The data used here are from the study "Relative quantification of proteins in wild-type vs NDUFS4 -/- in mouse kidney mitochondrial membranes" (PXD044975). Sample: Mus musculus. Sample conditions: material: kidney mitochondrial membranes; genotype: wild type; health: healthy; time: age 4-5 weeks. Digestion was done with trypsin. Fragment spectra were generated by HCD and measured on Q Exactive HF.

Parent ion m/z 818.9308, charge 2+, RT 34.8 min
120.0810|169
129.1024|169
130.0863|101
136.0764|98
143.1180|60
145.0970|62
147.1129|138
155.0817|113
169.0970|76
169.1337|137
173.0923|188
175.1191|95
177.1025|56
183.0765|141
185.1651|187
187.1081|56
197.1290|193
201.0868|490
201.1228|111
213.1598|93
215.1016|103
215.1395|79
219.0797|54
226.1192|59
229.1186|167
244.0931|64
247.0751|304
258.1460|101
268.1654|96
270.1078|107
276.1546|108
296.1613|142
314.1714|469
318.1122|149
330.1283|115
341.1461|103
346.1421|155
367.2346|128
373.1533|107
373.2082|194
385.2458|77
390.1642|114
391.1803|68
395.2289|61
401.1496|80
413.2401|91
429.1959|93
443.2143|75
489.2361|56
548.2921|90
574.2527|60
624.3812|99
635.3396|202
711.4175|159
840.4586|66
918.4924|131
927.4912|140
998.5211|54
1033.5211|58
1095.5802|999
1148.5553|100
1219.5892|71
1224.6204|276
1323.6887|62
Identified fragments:
  173.0923 a2+
  183.0765 b2-H2O+
  201.0868 b2+
  296.1613 b3-H2O+
  314.1714 b3+
  385.2458 a4+
  395.2289 b4-H2O+
  413.2401 b4+
  548.2921 y11++
  624.3812 y6+
  711.4175 y7+
  840.4586 y8+
  927.4912 y9+
  998.5211 y10+
  1095.5802 y11+
  1224.6204 y12+
  1323.6887 y13+
Sequence: EALVEPASESPRPALA (prob. 99%)
Elemental formula: C71H117N19O25 | Error: +0.2 ppm | Bonds covered: 9 of 15 | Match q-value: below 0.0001 | Source protein: Na(+)/H(+) exchange regulatory cofactor NHE-RF1 (Nherf1, P70441) | Protein's organism: Mus musculus | Order not fixed by the main ion series: E1-A2, P11-A16